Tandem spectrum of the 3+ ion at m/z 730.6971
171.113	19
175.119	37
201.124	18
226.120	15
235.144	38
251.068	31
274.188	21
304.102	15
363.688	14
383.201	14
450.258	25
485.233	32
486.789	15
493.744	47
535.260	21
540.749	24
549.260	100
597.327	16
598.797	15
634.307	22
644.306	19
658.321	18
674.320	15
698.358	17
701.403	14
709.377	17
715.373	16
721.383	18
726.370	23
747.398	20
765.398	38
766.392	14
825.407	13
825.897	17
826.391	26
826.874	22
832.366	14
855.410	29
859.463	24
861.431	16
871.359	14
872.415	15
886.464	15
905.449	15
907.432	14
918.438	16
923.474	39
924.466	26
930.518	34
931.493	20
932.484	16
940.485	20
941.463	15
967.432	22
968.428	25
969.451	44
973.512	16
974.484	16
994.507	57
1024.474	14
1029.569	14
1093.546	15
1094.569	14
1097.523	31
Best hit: RGHVFEENQVAGTPM[Oxidation]FQVK
Probability correct: 0.99
Modifications: oxidation on M15
Monoisotopic mass: 2189.0688 Da
Precursor mass error: +0.3 ppm
Bonds covered: 9 of 18
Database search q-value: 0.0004
Residues whose order the peaks leave open: R1-V4, G12-T13, P14-K19
Peak labels: VA internal = 171.113, b6^2 = 363.688, y6^2 = 383.201, b4 = 450.258, b8^2 = 485.233, b9-NH3^2 = 540.749, b9^2 = 549.260, b5 = 597.327, b10^2 = 598.797, b11^2 = 634.307, y6-CH4SO = 701.403, b6 = 726.370, y6 = 765.398, b15-H2O^2 = 826.391, b15-NH3^2 = 826.874, b7 = 855.410, y8-H2O = 905.449, y8 = 923.474, a8 = 941.463, b8 = 969.451, y9 = 994.507, y10-CH4SO = 1029.569, b9 = 1097.523

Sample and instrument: The sample comes from Pocillopora acuta. Experimental condition: material: whole larvae (pool of 10); time: planula larva. Proteins were cut into peptides with trypsin. Setup: Q Exactive HF, HCD.